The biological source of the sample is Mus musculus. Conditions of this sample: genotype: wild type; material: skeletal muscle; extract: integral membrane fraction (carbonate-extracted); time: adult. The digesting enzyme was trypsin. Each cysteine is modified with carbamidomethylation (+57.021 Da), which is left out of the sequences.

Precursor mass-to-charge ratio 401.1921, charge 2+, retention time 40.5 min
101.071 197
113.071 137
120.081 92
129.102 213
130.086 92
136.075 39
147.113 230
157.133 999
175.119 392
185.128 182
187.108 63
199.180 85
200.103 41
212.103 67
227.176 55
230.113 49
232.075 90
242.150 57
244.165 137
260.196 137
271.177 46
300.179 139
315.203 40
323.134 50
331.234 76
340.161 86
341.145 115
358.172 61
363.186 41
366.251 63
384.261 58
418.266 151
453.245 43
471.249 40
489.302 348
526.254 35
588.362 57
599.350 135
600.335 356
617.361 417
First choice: GAFYSEK 0.90
Calculated monoisotopic mass: 800.3705 Da
Intensity explained: 16%
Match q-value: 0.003
Protein's organism: Mus musculus
Observed mass: 800.370 Da
Interpreted peaks: a2 101.071 | immonium F 120.081 | y1-H2O 129.102 | y1-NH3 130.086 | immonium Y 136.075 | y1 147.113 | y3 363.186 | y4 526.254